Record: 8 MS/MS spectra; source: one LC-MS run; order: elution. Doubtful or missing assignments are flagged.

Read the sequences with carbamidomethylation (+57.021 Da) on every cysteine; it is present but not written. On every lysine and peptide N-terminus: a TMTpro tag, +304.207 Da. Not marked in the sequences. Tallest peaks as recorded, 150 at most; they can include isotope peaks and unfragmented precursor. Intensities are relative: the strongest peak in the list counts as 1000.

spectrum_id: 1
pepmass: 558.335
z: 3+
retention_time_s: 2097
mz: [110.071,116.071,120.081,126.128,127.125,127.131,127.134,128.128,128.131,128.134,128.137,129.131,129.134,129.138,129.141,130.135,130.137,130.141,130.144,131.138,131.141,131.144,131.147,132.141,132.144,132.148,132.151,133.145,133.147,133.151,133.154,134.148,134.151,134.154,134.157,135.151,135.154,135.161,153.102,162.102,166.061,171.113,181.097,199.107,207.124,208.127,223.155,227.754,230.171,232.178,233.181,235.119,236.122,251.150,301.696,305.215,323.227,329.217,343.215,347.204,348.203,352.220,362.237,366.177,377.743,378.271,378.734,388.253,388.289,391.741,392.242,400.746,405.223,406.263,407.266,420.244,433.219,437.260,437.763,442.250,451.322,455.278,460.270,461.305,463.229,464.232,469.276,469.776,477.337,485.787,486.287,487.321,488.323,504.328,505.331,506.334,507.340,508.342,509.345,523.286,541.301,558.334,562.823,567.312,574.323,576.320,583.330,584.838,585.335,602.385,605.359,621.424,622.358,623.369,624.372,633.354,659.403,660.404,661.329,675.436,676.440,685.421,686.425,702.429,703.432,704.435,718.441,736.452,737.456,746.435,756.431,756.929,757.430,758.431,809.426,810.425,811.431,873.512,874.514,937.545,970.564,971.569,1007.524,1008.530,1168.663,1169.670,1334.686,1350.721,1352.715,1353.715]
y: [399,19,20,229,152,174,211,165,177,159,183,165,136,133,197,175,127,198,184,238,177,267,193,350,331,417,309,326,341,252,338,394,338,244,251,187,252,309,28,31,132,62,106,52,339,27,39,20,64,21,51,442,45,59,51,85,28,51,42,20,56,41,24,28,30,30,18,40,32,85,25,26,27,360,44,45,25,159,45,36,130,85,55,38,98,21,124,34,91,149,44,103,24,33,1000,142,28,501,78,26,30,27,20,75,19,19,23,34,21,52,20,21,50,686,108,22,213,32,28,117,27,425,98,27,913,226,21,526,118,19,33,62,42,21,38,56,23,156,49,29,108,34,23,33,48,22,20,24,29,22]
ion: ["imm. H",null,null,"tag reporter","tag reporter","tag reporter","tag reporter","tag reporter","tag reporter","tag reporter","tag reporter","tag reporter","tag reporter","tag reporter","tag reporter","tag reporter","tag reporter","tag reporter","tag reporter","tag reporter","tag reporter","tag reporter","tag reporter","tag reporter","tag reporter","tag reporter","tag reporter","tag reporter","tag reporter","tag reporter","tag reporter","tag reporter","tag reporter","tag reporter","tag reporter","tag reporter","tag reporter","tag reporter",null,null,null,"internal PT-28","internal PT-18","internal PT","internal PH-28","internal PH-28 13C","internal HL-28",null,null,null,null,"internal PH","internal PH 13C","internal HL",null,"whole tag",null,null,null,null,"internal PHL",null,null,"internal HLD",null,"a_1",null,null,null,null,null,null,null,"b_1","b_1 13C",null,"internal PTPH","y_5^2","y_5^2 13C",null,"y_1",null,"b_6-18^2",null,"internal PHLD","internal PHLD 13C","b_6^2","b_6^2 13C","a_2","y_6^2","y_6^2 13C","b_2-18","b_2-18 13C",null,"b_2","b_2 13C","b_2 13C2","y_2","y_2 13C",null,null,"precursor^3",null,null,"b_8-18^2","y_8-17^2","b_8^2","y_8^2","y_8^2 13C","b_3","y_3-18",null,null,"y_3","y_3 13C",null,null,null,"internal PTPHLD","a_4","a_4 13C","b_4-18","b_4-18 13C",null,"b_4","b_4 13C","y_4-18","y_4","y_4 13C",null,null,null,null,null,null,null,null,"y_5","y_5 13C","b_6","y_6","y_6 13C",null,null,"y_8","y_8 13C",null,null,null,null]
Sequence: TVPTPHLDGK
Probability: 0.99
Alternative assignments: none in contention
Explained intensity: 89%
Species: Homo sapiens

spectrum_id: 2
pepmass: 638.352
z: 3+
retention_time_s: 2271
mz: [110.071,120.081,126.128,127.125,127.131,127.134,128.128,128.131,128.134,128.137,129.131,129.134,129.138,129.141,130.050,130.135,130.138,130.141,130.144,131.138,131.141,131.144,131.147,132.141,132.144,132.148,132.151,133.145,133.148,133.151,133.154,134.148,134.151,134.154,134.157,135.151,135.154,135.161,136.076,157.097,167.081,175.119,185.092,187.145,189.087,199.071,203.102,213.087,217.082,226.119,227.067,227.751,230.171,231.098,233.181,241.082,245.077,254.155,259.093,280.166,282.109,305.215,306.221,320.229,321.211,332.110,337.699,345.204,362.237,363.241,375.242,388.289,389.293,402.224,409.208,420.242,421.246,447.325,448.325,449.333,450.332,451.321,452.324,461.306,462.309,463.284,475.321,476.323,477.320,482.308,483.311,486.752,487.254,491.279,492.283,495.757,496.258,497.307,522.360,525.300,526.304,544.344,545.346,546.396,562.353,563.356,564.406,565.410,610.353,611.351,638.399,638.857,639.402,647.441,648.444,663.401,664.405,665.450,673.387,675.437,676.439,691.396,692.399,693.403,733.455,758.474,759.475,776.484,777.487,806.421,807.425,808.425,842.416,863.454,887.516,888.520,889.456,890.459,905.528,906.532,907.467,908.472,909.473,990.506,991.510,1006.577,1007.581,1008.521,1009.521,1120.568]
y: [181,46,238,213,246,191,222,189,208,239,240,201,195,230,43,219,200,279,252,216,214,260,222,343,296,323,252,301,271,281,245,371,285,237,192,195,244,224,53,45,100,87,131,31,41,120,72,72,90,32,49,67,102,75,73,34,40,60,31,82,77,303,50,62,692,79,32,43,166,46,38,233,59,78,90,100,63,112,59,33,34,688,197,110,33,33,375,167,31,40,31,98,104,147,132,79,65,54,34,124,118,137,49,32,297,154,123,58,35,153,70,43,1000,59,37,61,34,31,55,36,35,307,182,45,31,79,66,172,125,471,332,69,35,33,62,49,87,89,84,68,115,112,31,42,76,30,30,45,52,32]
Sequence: none found

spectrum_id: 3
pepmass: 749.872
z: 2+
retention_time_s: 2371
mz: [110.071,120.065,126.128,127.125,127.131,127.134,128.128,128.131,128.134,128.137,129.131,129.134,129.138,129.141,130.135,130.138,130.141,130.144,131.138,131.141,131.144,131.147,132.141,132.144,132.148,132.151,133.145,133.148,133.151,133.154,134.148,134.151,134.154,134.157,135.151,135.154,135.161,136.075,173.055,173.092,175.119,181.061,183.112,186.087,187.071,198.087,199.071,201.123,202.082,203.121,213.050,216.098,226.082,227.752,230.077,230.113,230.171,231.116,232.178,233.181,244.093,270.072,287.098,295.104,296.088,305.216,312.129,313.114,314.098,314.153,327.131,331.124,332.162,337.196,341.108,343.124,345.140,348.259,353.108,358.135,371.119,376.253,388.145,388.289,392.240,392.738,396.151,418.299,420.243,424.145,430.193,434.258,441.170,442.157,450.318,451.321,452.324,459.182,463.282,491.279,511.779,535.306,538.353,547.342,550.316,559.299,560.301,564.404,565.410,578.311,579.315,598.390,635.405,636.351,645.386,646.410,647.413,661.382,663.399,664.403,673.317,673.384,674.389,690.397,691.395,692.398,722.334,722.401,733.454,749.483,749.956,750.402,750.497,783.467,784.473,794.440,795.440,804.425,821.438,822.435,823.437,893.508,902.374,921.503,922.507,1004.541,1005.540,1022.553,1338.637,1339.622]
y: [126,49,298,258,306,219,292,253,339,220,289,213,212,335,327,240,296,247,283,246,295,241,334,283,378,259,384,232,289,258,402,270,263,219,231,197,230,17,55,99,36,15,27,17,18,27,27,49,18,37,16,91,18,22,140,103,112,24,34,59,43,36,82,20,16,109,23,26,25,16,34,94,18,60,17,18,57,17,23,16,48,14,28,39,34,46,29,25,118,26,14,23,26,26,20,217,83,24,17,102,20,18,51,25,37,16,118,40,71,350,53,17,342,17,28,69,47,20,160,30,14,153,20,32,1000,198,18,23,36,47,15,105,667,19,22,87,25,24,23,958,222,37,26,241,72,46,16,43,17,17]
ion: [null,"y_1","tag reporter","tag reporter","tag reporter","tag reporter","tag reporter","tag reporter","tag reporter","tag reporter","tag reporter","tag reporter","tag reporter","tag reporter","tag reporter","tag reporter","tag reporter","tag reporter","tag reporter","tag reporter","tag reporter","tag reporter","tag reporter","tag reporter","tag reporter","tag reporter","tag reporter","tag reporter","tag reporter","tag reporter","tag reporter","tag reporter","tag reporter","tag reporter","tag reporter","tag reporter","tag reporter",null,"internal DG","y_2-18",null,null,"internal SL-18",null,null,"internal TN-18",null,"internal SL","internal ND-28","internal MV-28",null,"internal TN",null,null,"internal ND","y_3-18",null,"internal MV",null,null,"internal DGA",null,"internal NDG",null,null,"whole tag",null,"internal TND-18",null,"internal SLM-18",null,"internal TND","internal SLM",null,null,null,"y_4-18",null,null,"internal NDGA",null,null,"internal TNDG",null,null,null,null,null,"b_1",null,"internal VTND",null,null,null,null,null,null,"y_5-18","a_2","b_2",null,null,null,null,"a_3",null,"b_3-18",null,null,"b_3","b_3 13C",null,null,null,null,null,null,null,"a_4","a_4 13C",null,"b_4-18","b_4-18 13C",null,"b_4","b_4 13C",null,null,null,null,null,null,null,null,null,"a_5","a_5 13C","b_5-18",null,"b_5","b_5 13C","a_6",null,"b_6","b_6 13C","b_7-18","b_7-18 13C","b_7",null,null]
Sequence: DASLMVTNDGAT
Probability: 0.99
Alternative assignments: none in contention
Explained intensity: 82%
Species: Homo sapiens

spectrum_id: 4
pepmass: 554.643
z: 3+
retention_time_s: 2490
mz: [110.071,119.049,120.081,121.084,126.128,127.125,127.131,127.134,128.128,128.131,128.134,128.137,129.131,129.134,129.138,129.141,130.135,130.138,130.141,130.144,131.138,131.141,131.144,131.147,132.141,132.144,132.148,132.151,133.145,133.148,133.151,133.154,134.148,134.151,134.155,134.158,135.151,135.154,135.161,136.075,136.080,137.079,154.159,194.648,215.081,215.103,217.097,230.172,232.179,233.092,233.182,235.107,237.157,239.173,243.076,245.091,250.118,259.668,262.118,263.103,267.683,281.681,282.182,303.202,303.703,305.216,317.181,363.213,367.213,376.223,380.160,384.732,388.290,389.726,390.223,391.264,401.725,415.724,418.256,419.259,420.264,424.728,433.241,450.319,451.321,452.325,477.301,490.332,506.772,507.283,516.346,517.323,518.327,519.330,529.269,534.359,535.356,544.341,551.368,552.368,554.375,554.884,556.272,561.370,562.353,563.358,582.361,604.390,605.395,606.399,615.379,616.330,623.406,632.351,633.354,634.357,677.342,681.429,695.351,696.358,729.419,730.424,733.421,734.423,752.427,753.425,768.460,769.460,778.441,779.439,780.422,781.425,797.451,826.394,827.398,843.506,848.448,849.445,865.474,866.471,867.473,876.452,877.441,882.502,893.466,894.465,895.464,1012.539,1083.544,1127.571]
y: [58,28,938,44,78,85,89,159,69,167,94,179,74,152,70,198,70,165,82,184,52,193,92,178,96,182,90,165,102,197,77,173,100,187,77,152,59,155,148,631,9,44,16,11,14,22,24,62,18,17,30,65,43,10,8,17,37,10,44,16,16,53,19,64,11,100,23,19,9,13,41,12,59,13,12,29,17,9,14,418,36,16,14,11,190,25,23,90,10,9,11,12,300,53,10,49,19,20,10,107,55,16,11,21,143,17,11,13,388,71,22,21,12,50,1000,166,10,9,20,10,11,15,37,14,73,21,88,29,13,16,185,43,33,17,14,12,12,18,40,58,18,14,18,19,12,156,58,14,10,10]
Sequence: unidentified

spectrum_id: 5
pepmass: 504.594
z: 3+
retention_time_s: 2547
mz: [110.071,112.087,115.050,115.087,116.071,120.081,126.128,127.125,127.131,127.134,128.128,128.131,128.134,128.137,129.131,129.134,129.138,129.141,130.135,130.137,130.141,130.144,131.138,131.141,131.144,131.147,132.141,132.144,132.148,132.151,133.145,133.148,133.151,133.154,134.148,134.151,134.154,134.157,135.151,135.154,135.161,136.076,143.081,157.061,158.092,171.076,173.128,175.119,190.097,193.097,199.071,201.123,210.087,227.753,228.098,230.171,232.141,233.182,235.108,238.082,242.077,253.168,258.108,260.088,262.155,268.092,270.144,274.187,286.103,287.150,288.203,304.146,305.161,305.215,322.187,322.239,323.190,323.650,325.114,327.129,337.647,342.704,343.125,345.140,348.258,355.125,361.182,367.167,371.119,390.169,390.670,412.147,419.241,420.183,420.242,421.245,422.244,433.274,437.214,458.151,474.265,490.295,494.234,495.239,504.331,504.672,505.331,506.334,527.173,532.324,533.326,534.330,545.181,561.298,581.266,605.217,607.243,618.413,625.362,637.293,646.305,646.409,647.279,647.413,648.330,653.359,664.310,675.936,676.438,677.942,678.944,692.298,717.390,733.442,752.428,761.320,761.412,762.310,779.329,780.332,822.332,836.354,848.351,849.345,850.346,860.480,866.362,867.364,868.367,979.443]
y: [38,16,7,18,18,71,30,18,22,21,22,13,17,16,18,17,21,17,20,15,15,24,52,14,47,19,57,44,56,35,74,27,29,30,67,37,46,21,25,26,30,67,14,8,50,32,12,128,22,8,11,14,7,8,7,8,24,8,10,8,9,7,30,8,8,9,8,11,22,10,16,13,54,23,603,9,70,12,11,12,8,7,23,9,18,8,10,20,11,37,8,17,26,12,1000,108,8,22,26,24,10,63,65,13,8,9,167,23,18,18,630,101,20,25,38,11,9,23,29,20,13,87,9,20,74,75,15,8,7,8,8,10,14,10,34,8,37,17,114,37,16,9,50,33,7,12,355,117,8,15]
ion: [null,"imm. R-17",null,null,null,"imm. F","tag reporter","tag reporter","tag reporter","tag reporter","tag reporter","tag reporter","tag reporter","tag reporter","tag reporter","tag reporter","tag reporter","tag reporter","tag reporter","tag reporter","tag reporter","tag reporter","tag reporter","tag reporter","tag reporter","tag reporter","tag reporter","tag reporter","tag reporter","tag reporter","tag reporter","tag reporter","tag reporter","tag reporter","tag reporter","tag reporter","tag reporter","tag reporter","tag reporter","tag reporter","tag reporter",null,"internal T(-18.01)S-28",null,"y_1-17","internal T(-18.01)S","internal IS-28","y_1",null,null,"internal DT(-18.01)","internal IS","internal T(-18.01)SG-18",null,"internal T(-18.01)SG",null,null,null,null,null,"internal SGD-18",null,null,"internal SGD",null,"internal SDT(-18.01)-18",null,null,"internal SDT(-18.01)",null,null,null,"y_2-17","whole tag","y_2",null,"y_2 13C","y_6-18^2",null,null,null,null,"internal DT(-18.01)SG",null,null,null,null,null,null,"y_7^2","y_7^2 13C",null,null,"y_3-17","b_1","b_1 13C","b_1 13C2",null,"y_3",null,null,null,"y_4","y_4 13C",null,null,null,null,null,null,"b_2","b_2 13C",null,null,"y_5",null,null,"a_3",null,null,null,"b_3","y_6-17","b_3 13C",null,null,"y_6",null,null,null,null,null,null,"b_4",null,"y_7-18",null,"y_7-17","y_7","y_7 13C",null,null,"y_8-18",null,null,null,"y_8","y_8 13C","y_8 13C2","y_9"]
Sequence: DIISDT(-18.01)SGDFR
Probability: 0.80
Alternative assignments: DIISD(-18.01)TSGDFR [0.10]

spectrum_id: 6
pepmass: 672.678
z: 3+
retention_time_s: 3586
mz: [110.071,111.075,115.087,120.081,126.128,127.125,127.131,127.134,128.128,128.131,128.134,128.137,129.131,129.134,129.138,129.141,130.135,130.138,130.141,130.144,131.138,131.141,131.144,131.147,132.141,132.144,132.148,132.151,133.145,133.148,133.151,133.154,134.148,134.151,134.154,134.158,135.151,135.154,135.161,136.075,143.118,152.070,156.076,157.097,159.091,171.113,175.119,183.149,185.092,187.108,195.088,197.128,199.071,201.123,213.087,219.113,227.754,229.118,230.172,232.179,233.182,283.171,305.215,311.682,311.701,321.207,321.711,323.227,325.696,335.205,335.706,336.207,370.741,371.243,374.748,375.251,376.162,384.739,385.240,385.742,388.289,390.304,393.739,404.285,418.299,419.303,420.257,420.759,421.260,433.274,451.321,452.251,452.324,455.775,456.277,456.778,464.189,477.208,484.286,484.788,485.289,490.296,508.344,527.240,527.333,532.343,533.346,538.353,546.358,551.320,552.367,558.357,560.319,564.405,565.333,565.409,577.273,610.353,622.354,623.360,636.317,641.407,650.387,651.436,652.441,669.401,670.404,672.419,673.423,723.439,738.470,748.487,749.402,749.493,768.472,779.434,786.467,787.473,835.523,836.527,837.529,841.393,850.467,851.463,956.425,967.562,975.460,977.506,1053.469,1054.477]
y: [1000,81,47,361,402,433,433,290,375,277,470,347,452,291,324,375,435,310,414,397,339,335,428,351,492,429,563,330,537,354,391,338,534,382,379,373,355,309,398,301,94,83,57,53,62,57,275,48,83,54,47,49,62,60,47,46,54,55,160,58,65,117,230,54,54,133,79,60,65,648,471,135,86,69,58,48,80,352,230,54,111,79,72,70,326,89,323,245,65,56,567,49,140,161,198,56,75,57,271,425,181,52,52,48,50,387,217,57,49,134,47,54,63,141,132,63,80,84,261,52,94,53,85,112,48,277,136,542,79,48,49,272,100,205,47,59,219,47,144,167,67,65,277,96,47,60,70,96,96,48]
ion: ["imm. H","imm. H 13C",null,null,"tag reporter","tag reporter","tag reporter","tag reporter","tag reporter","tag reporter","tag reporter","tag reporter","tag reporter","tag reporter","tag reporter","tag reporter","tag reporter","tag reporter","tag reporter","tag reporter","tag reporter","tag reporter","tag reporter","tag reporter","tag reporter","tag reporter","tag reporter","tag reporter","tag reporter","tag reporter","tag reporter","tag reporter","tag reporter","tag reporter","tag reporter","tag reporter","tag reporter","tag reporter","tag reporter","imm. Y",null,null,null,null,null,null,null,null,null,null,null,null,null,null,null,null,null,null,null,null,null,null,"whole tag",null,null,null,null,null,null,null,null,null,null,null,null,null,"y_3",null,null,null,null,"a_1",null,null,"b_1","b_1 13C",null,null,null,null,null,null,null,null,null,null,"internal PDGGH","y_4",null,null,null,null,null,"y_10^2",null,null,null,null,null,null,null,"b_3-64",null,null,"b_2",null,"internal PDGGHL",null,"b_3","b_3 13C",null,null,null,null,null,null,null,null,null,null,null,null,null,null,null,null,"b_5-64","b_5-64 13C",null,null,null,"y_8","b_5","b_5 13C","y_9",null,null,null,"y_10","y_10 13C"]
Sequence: IM(+15.99)GLDLPDGGHLTHGY
Probability: 0.90
Alternative assignments: none in contention
Explained intensity: 60%
Species: Homo sapiens

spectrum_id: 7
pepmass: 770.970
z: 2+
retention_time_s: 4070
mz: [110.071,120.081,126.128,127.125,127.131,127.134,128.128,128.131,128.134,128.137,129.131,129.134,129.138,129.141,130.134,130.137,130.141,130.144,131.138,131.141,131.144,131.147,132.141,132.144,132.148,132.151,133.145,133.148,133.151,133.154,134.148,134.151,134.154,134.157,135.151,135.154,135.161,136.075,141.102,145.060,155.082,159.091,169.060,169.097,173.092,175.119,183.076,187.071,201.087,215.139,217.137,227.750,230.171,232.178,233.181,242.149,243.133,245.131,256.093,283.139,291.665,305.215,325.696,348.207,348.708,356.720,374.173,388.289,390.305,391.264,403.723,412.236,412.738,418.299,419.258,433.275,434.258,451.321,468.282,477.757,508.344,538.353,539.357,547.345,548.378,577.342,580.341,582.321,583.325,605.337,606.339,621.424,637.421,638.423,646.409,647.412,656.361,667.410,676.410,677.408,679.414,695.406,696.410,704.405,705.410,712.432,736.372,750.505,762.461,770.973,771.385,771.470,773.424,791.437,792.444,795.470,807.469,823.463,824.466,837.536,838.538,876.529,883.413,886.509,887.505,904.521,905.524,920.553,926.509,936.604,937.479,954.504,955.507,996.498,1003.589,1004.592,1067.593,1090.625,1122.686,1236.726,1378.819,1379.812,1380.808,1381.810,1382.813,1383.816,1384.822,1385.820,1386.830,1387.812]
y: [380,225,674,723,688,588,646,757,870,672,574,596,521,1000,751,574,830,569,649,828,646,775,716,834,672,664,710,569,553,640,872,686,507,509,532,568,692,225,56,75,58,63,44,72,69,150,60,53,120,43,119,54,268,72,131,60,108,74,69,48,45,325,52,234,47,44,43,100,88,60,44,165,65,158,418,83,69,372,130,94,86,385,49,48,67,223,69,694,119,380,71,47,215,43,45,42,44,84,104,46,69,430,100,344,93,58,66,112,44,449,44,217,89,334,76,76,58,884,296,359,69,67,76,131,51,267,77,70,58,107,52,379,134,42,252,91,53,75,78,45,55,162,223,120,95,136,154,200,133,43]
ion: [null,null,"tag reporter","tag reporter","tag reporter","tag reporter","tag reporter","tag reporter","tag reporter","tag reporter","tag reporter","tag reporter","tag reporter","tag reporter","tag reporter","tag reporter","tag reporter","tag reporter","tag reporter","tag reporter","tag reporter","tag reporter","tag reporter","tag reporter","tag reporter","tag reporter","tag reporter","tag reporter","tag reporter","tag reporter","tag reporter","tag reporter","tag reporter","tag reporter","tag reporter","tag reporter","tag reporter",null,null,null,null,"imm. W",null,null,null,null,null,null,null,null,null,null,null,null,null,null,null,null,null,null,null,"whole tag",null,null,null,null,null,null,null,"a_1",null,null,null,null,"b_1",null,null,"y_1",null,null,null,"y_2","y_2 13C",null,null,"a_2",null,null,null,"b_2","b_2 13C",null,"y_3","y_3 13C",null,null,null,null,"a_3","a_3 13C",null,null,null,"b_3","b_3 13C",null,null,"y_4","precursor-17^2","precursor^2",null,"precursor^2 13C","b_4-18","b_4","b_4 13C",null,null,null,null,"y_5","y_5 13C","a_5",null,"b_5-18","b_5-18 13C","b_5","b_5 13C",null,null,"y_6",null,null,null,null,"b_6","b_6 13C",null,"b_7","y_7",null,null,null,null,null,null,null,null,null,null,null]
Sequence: NWVSLVSK
Probability: 0.99
Alternative assignments: none in contention
Explained intensity: 75%
Species: Homo sapiens

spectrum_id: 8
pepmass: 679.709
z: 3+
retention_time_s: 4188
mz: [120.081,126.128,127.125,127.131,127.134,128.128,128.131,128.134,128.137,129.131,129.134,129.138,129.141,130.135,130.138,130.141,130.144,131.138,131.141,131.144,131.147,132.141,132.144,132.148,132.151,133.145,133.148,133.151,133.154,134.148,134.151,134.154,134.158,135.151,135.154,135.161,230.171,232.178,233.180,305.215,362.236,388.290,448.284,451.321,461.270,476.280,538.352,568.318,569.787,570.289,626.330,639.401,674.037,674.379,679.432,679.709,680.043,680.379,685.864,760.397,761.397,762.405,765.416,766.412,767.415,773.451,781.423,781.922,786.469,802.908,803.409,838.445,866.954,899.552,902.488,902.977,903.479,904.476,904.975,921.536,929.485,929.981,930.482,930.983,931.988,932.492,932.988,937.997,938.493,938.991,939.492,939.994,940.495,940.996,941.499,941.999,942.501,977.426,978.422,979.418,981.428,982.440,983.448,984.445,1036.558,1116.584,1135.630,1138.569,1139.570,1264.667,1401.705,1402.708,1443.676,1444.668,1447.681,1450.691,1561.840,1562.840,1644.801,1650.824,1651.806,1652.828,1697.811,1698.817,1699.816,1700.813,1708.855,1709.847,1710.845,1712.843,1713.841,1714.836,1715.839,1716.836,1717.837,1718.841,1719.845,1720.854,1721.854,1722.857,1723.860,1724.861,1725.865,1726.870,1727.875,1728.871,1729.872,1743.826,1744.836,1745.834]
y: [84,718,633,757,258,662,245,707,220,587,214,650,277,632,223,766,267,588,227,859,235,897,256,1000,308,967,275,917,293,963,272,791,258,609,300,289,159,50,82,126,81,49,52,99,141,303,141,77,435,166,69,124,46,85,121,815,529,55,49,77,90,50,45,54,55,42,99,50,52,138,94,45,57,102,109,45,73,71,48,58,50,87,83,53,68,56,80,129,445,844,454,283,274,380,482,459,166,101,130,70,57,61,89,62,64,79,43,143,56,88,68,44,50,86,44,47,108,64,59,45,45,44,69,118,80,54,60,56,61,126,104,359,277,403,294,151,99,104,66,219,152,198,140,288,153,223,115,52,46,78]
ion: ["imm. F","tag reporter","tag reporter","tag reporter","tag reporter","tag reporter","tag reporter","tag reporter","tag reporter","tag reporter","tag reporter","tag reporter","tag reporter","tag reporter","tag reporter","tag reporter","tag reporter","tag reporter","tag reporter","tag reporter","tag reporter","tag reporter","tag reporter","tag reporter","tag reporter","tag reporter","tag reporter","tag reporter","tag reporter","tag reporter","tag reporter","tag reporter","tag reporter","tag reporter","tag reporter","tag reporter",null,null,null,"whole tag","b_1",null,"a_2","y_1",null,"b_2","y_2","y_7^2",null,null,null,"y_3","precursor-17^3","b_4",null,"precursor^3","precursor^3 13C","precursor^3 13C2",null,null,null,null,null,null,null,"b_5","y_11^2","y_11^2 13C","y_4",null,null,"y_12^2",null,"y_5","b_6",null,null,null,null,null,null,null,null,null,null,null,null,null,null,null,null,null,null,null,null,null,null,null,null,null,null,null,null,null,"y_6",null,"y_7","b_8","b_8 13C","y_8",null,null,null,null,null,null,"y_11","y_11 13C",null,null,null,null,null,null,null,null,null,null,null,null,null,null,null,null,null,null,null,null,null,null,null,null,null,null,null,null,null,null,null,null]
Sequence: GNPTVEVDLFTSK plus a sodium ion in place of a proton (+21.982 Da), site not determined
Probability: 0.90
Alternative assignments: none in contention
Species: Homo sapiens

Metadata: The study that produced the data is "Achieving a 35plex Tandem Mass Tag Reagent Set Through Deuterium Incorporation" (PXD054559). Biological source: Homo sapiens. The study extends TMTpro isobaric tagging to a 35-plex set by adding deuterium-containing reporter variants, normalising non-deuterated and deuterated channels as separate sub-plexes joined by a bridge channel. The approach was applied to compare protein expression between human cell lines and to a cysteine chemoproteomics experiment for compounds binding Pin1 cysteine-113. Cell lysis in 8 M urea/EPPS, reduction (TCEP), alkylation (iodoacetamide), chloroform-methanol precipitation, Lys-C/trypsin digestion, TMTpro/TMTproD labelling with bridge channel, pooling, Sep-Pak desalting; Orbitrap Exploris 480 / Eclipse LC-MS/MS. Sample details: material: cells. Protein digestion was performed with trypsin. Tandem mass spectra were obtained by HCD.